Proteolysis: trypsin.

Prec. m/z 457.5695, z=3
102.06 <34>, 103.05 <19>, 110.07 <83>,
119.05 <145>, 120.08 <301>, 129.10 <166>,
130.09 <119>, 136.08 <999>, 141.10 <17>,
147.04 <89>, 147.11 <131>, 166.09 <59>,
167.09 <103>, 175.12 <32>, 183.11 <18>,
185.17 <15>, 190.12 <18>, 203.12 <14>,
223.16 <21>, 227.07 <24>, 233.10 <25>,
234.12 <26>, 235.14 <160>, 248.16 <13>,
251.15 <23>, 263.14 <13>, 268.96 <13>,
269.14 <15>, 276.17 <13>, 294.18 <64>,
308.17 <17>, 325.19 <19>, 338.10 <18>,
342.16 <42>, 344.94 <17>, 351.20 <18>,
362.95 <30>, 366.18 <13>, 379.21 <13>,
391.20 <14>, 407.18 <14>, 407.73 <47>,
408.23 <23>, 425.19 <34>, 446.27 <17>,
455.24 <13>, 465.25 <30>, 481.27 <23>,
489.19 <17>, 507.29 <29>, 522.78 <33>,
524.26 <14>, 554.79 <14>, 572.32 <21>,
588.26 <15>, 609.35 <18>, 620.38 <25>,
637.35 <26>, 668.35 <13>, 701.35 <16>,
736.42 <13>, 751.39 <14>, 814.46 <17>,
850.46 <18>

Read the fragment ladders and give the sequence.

The precursor appears at m/z 457.5695 with charge 3+; its neutral mass is 1369.687 Da.

y ladder, starting at 19.018 for water plus a proton, read from the C-terminus:
y1 147.11: +128.09 = K
y2 294.18: +147.07 = F
y3 408.23: +114.05 = N
y4 507.29: +99.06 = V
y5 620.38: +113.09 = L/I
y6 814.46: +194.08 = H(+57.02)
From the end of the y ladder to the whole peptide (MH+): 556.23 = unidentified residues

So far the sequence reads <gap 556.23>H[+57.0215]LVNFK, with masses in place of the unread parts. L = Leu or Ile.

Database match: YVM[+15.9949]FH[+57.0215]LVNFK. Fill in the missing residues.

556.23 = YVM[+15.9949]F (calculated 556.236)
Its calculated mass is 1369.685 Da, and the precursor gives 1369.687.

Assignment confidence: 90%
Matched peaks: 110.07 [immonium H], 120.08 [immonium F], 129.10 [y1-H2O], 130.09 [y1-NH3], 136.08 [immonium Y], 147.11 [y1], 235.14 [a2], 263.14 [b2], 276.17 [y2-H2O], 294.18 [y2], 308.17 [H[+57.0215]L internal], 342.16 [FH[+57.0215] internal], 391.20 [y3-NH3], 407.73 [y6^2+], 408.23 [y3], 455.24 [FH[+57.0215]L internal], 481.27 [y7^2+], 489.19 [M[+15.9949]FH[+57.0215] internal], 507.29 [y4], 522.78 [y8-CH4SO^2+], 554.79 [y8^2+], 588.26 [VM[+15.9949]FH[+57.0215] internal], 620.38 [y5], 814.46 [y6]